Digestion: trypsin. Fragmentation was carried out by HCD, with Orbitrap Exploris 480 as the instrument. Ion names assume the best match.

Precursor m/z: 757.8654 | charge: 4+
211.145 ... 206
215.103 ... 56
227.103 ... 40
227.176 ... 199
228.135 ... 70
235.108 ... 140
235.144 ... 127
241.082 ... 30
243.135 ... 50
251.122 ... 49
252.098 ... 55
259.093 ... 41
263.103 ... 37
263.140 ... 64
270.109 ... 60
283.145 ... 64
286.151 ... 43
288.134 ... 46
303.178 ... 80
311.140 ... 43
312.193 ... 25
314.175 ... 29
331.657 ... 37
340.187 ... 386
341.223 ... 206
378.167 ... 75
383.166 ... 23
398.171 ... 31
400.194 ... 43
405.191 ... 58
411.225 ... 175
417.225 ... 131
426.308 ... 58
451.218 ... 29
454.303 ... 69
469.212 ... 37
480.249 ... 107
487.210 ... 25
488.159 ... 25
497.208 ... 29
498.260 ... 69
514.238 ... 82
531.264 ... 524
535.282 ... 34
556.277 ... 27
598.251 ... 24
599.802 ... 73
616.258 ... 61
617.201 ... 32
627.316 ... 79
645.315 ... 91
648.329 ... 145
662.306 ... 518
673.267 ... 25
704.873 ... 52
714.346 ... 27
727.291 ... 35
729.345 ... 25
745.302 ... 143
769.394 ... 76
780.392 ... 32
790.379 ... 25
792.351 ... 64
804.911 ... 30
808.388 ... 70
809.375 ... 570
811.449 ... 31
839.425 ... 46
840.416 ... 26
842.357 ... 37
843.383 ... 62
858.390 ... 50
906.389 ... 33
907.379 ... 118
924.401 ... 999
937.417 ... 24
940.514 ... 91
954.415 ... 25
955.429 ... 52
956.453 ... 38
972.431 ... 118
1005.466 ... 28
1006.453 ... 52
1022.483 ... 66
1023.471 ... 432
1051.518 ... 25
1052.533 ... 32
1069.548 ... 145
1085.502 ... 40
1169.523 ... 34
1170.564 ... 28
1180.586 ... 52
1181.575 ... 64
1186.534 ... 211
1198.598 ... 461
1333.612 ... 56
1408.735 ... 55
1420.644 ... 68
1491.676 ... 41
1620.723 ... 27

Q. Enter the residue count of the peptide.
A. A total of 25 residues.

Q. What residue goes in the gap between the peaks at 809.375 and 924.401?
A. gap=115.026; residue=aspartate (D); residue mass=115.027

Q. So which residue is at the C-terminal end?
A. R (arginine).

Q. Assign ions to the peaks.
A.
- 303.178: y2
- 417.225: y3
- 531.264: y4
- 662.306: y5
- 331.657: y5 2+
- 809.375: y6
- 405.191: y6 2+
- 924.401: y7
- 1023.471: y8
- 1186.534: y9
- 1333.612: y10
- 1420.644: y11
- 1491.676: y12
- 1620.723: y13
- 227.176: b2
- 341.223: b3
- 454.303: b4
- 940.514: b8
- 1069.548: b9
- 535.282: b9 2+
- 1198.598: b10
- 599.802: b10 2+
- 648.329: b11 2+
- 1408.735: b12
- 704.873: b12 2+
- 769.394: b13 2+
- 804.911: b14 2+
- 286.151: y2-NH3
- 400.194: y3-NH3
- 514.238: y4-NH3
- 792.351: y6-NH3
- 906.389: y7-H2O
- 907.379: y7-NH3
- 1005.466: y8-H2O
- 1006.453: y8-NH3
- 1052.533: b9-NH3
- 1180.586: b10-H2O
- 1181.575: b10-NH3
- 839.425: b15-H2O 2+
- 426.308: a4
- 211.145: PL internal
- 215.103: VD internal
- 227.103: EP internal
- 228.135: LN internal
- 235.108: SF internal
- 235.144: YV-CO internal
- 241.082: EE-H2O internal
- 243.135: LE internal
- 259.093: EE internal
- 263.103: DF internal
- 263.140: YV internal
- 283.145: FY-CO internal
- 311.140: FY internal
- 340.187: EPL internal
- 378.167: YVD internal
- 398.171: SFY internal
- 411.225: PLEA internal
- 469.212: ASFY internal
- 498.260: PLEAS internal

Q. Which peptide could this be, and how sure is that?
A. {"LLNIKNDEEEPLEASFYVDFMNNQR": "very high, 99%"}

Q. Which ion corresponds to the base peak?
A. The peak at m/z 924.401 is y7: the last 7 residues (DFMNNQR), charge 1+.